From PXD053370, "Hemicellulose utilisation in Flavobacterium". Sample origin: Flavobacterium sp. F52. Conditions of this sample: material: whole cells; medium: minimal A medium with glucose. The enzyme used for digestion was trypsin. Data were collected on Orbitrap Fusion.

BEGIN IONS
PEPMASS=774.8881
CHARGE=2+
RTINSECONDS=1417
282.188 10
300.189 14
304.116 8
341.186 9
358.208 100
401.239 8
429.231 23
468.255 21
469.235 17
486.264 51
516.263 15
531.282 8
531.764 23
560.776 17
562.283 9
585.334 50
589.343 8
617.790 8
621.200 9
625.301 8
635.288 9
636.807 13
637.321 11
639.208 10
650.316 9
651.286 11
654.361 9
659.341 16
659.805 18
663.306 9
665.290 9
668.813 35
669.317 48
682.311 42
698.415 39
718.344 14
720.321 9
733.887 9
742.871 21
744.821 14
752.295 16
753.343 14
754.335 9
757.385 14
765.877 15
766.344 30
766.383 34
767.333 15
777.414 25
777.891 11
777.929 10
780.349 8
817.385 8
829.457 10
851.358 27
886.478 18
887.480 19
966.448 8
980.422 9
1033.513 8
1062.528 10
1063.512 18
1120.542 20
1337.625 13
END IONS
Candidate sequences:
1) LVSESM(ox)GMIVQPNK, 0.99
Modified residues: oxidation on M6 | Theoretical neutral mass: 1547.7688 Da | Mass error: -4.6 ppm | Share of listed intensity explained: 59% | Cleavages seen: 11 of 13 | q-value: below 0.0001 | Measured neutral mass: 1547.762 Da | Residues the ladder does not order: P12-K14
Interpreted peaks: {"b3+": 300.189, "y3-NH3+": 341.186, "y3+": 358.208, "a4+": 401.239, "b4+": 429.231, "y4-H2O+": 468.255, "y4-NH3+": 469.235, "y4+": 486.264, "b5+": 516.263, "y10++": 560.776, "y5+": 585.334, "y11++": 625.301, "y12-H2O++": 659.805, "b6+": 663.306, "y12++": 668.813, "y12++ isotope": 669.317, "y6+": 698.415, "y13++": 718.344, "b7+": 720.321, "parent-H2O++": 765.877, "parent-NH3++": 766.383, "y7+": 829.457, "b8+": 851.358, "y8+": 886.478, "y8+ isotope": 887.480, "y9+": 1033.513, "b10+": 1063.512, "y10+": 1120.542}